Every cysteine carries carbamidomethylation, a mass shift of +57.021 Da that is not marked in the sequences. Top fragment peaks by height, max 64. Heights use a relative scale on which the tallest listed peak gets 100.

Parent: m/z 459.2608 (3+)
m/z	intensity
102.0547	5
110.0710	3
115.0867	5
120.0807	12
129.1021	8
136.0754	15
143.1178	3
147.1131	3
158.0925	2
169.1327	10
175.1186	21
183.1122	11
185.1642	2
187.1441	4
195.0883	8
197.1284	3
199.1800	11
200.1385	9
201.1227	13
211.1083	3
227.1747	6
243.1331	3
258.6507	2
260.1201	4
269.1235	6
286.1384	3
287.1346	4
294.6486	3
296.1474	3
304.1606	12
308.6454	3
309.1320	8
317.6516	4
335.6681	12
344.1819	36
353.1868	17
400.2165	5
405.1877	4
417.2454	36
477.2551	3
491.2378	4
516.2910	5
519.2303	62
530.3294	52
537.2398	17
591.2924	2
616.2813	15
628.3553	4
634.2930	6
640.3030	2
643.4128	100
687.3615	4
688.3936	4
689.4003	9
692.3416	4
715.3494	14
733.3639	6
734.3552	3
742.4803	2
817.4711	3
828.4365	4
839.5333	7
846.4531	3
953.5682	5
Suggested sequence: EVGHNPVLLLER [secure]
Modifications: none; Molecular formula: C61H102N18O18; Calculated mass: 1374.7619 Da; Error: -1.0 ppm; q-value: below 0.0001
Peak labels:
- 102.05: a1
- 110.07: H immonium
- 158.09: y1-NH3
- 169.13: internal PV-CO
- 175.12: y1
- 195.09: internal GH
- 197.13: internal PV
- 199.18: internal LL-CO
- 201.12: a2
- 211.11: b2-H2O
- 227.17: internal LL
- 243.13: internal LE
- 260.12: b5-H2O^2
- 269.12: b5^2
- 286.14: b3
- 287.13: y2-NH3
- 304.16: y2
- 308.65: b6-H2O^2
- 309.13: internal GHN
- 317.65: b6^2
- 400.22: y3-NH3
- 405.19: b4-H2O
- 417.25: y3
- 519.23: b5-H2O
- 530.33: y4
- 537.24: b5
- 616.28: b6-H2O
- 634.29: b6
- 643.41: y5
- 715.35: b7-H2O
- 733.36: b7
- 742.48: y6
- 828.44: b8-H2O
- 839.53: y7
- 846.45: b8
- 953.57: y8

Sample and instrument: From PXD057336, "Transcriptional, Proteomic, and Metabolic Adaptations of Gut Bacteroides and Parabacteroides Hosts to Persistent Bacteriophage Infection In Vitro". Peptides were generated by digestion with trypsin. The mass spectrometer used was Orbitrap Exploris 480, with HCD as the fragmentation method.